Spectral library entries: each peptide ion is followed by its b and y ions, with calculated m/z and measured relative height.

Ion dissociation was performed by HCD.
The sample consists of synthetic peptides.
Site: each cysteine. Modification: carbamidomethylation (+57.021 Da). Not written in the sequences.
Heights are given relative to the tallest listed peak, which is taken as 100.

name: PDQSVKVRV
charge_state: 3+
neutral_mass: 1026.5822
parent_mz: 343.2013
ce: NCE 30
mz_values: [118.09, 213.09, 251.18, 274.19, 300.71, 341.15, 344.23, 373.26, 408.26, 428.18, 465.77, 501.35, 600.42, 687.45]
intensity_values: [10, 20, 10, 47, 3, 24, 15, 88, 11, 33, 69, 100, 25, 68]
assignment: ["y1", "b2", "y4(2+)", "y2", "y5(2+)", "b3", "y6(2+)", "y3", "y7(2+)", "b4", "y8(2+)", "y4", "y5", "y6"]

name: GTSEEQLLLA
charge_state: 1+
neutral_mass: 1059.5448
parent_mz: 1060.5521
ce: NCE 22
mz_values: [504.19, 557.37, 632.25, 686.41, 745.34, 858.42, 971.50]
intensity_values: [3, 4, 9, 1, 41, 97, 100]
assignment: ["b5", "y5", "b6", "y6", "b7", "b8", "b9"]

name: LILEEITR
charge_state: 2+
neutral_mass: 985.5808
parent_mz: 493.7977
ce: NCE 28
mz_values: [175.12, 227.18, 276.17, 340.26, 380.71, 389.25, 437.26, 518.29, 647.34, 760.42, 873.50]
intensity_values: [1, 30, 2, 3, 7, 4, 1, 14, 25, 100, 6]
assignment: ["y1", "b2", "y2", "b3", "y6(2+)", "y3", "y7(2+)", "y4", "y5", "y6", "y7"]

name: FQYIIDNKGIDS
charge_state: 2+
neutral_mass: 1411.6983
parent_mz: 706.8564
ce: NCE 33
mz_values: [106.05, 221.08, 276.13, 439.20, 519.28, 552.28, 633.32, 748.35, 861.43, 974.52, 1079.55, 1137.58]
intensity_values: [2, 7, 100, 32, 12, 4, 14, 14, 21, 10, 3, 14]
assignment: ["y1", "y2", "b2", "b3", "y5", "b4", "y6", "y7", "y8", "y9", "b9", "y10"]

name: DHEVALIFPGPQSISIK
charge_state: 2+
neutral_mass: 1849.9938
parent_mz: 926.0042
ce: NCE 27
mz_values: [147.11, 253.09, 347.23, 382.14, 481.20, 547.34, 552.24, 665.33, 772.46, 778.41, 796.41, 829.48, 868.49, 925.48, 926.53, 1073.60, 1186.68, 1299.77, 1370.80, 1469.87, 1598.92]
intensity_values: [2, 15, 4, 21, 17, 1, 24, 33, 2, 28, 2, 4, 1, 15, 100, 34, 15, 11, 13, 5, 3]
assignment: ["y1", "b2", "y3", "b3", "b4", "y5", "b5", "b6", "y7", "b7", "b15(2+)", "y8", "y16(2+)", "b8", "y9", "y10", "y11", "y12", "y13", "y14", "y15"]

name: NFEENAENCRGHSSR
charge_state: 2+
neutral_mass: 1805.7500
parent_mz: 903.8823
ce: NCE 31
mz_values: [175.12, 262.12, 262.15, 349.18, 391.16, 486.24, 487.22, 543.26, 587.26, 644.28, 705.28, 708.81, 729.79, 773.33, 816.83, 846.86, 859.40, 1264.50, 1458.58, 1632.65]
intensity_values: [50, 39, 18, 30, 30, 19, 57, 63, 24, 100, 11, 80, 19, 21, 23, 14, 30, 20, 12, 20]
assignment: ["y1", "b2", "y2", "y3", "b3", "y4", "y8(2+)", "y5", "y10(2+)", "y11(2+)", "b6", "y12(2+)", "b12(2+)", "y13(2+)", "b14(2+)", "y14(2+)", "y7", "b10", "b12", "b14"]

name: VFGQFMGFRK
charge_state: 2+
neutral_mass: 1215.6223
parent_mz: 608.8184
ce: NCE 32
mz_values: [147.11, 247.14, 303.21, 304.17, 393.21, 432.22, 450.28, 457.24, 485.75, 507.30, 559.28, 579.29, 638.34, 785.41, 913.47, 970.49, 1070.52, 1117.56]
intensity_values: [21, 38, 6, 11, 5, 7, 3, 5, 25, 33, 49, 3, 41, 52, 13, 100, 3, 21]
assignment: ["y1", "b2", "y2", "b3", "y6(2+)", "b4", "y3", "y7(2+)", "y8(2+)", "y4", "y9(2+)", "b5", "y5", "y6", "y7", "y8", "b9", "y9"]

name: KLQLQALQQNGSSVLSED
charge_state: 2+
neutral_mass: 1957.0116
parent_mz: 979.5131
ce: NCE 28
mz_values: [134.04, 242.19, 263.09, 350.12, 370.24, 463.20, 483.33, 526.32, 562.27, 583.34, 611.39, 611.85, 649.30, 655.36, 682.42, 698.88, 748.41, 793.36, 795.51, 804.96, 848.47, 912.99, 923.57, 1035.46, 1051.63, 1163.52, 1165.67, 1222.69, 1276.60, 1309.72, 1396.75, 1495.82, 1608.91]
intensity_values: [3, 11, 34, 77, 25, 79, 38, 6, 18, 17, 54, 43, 12, 28, 60, 21, 35, 10, 100, 28, 17, 8, 75, 17, 46, 12, 28, 11, 4, 19, 13, 24, 6]
assignment: ["y1", "b2", "y2", "y3", "b3", "y4", "b4", "b9(2+)", "y5", "b10(2+)", "b5", "b11(2+)", "y6", "b12(2+)", "b6", "b13(2+)", "b14(2+)", "y8", "b7", "b15(2+)", "b16(2+)", "b17(2+)", "b8", "y10", "b9", "y11", "b10", "b11", "y12", "b12", "b13", "b14", "b15"]

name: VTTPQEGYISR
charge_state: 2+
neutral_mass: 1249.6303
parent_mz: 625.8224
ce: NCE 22
mz_values: [201.12, 262.15, 302.17, 375.24, 426.71, 475.24, 525.76, 538.30, 576.29, 595.32, 656.33, 724.36, 852.42, 949.47, 1050.52, 1151.57]
intensity_values: [10, 3, 2, 2, 1, 100, 65, 1, 4, 8, 1, 4, 2, 33, 10, 1]
assignment: ["b2", "y2", "b3", "y3", "y7(2+)", "y8(2+)", "y9(2+)", "y4", "y10(2+)", "y5", "b6", "y6", "y7", "y8", "y9", "y10"]

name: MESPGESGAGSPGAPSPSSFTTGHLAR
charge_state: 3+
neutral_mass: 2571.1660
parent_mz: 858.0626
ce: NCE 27
mz_values: [175.12, 246.16, 261.09, 277.16, 327.69, 348.12, 359.24, 378.21, 451.75, 495.26, 496.30, 502.20, 538.78, 553.32, 587.30, 630.82, 631.24, 654.37, 679.35, 714.87, 718.27, 743.38, 755.42, 775.29, 791.90, 835.42, 846.33, 863.93, 899.45, 902.48, 903.35, 927.96, 971.47, 989.52, 1036.00, 1064.51, 1076.55, 1113.03, 1144.46, 1156.55, 1173.60, 1215.49, 1221.07, 1260.63, 1357.69, 1399.58, 1428.72, 1485.74, 1582.80]
intensity_values: [6, 5, 32, 1, 2, 22, 5, 4, 2, 4, 4, 2, 1, 10, 74, 8, 9, 11, 90, 8, 6, 14, 16, 3, 100, 10, 10, 15, 4, 10, 3, 15, 24, 9, 4, 7, 8, 33, 3, 18, 33, 12, 2, 8, 35, 3, 1, 2, 5]
assignment: ["y1", "y2", "b2", "y5(2+)", "y6(2+)", "b3", "y3", "y7(2+)", "y8(2+)", "y9(2+)", "y4", "b5", "y10(2+)", "y5", "y11(2+)", "y12(2+)", "b6", "y6", "y13(2+)", "y14(2+)", "b7", "y15(2+)", "y7", "b8", "y16(2+)", "y17(2+)", "b9", "y18(2+)", "y19(2+)", "y8", "b10", "y20(2+)", "y21(2+)", "y9", "y22(2+)", "y23(2+)", "y10", "y24(2+)", "b13", "y25(2+)", "y11", "b14", "y26(2+)", "y12", "y13", "b16", "y14", "y15", "y16"]

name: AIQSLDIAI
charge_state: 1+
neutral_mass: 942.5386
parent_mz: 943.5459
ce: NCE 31
mz_values: [185.13, 313.19, 400.22, 513.30, 628.33, 741.41]
intensity_values: [37, 81, 69, 13, 100, 21]
assignment: ["b2", "b3", "b4", "b5", "b6", "b7"]

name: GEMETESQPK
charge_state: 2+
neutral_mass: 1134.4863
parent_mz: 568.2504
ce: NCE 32
mz_values: [147.11, 187.07, 244.17, 318.11, 345.18, 372.22, 447.15, 459.26, 475.22, 548.20, 588.30, 689.35, 818.39, 949.43]
intensity_values: [8, 58, 63, 12, 3, 4, 5, 27, 9, 2, 27, 100, 69, 46]
assignment: ["y1", "b2", "y2", "b3", "y6(2+)", "y3", "b4", "y4", "y8(2+)", "b5", "y5", "y6", "y7", "y8"]

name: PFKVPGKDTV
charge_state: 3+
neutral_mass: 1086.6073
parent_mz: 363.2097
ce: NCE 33
mz_values: [118.09, 187.12, 219.13, 236.65, 245.13, 285.18, 308.67, 334.16, 373.22, 377.73, 422.25, 435.25, 462.26, 472.29, 485.77, 519.28, 616.33, 626.37, 715.40]
intensity_values: [36, 4, 11, 7, 64, 1, 42, 2, 46, 4, 1, 8, 20, 45, 2, 45, 100, 1, 16]
assignment: ["y1", "b3(2+)", "y2", "b4(2+)", "b2", "b5(2+)", "y6(2+)", "y3", "b3", "b7(2+)", "y8(2+)", "b8(2+)", "y4", "b4", "b9(2+)", "y5", "y6", "b6", "y7"]

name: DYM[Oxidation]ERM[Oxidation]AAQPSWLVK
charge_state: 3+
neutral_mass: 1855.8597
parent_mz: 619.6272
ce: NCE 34
mz_values: [147.11, 246.18, 279.10, 356.14, 359.27, 365.22, 426.13, 429.66, 465.18, 500.70, 545.34, 632.38, 651.85, 711.28, 716.37, 729.43, 789.89, 857.49, 858.31, 928.53, 929.35, 1000.39, 1128.44]
intensity_values: [66, 29, 15, 8, 19, 25, 7, 35, 20, 8, 14, 19, 4, 7, 10, 100, 9, 7, 6, 4, 10, 20, 3]
assignment: ["y1", "y2", "b2", "b5(2+)", "y3", "y6(2+)", "b3", "b6(2+)", "b7(2+)", "b8(2+)", "y4", "y5", "y11(2+)", "b5", "y12(2+)", "y6", "y13(2+)", "y7", "b6", "y8", "b7", "b8", "b9"]